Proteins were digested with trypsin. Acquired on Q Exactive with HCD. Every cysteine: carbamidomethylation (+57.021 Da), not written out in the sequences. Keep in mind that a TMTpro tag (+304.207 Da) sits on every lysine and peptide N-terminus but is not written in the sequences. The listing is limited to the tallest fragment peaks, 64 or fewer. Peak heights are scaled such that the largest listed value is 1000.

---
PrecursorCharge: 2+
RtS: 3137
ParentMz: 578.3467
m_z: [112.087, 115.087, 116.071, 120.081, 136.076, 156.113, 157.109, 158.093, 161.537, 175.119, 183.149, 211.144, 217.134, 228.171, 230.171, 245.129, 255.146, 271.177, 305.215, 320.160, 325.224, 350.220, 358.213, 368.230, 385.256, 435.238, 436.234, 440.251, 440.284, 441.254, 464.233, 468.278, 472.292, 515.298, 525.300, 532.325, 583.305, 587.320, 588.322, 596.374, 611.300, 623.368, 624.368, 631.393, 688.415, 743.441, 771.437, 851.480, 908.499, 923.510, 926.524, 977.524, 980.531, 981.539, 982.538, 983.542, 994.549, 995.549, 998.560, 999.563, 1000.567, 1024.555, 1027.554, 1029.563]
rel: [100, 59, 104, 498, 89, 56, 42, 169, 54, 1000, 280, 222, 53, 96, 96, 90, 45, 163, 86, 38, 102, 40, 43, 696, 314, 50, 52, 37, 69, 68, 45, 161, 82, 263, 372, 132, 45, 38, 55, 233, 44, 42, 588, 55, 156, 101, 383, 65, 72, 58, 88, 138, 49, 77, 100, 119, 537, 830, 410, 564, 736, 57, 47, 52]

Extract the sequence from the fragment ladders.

Taking the precursor at m/z 578.3467 with its charge of 2+, we get a neutral mass of 1154.679 Da.

y ladder from the C-terminus, baseline water + proton = 19.018:
y1 175.119: +156.101 = R
y3 385.256: +210.137 = a gap, perhaps L/I + P
y4 532.325: +147.069 = F
y5 631.393: +99.068 = V
y6 688.415: +57.022 = G
Beyond the last y ion, up to the whole peptide (MH+): 467.27 = Y with the terminal +304.21

We read the b series from the N-terminus, starting from a proton (1.007):
b1 468.278: +467.271 = Y with the terminal +304.21
b2 525.300: +57.022 = G
b3 624.368: +99.068 = V
b4 771.437: +147.069 = F
How far from the last b ion to MH+ minus water? 366.24 = a gap, left open

Putting the steps together: YGVF(210.137 Da)R. This is not a full sequence.

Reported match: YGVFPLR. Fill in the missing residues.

PL weighs 210.137, for the gap of 210.137.
Total: 1154.677 Da calculated, 1154.679 Da from the precursor.

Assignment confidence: fairly confident
Assignments:
  112.087 immonium R-NH3
  120.081 immonium F
  136.076 immonium Y
  157.109 y1-H2O
  158.093 y1-NH3
  175.119 y1
  183.149 PL-CO internal
  211.144 PL internal
  217.134 FP-CO internal
  245.129 FP internal
  271.177 y2-NH3
  305.215 tag ion
  358.213 FPL internal
  368.230 y3-NH3
  385.256 y3
  440.284 a1
  468.278 b1
  515.298 y4-NH3
  525.300 b2
  532.325 y4
  596.374 a3
  624.368 b3
  631.393 y5
  688.415 y6
  743.441 a4
  771.437 b4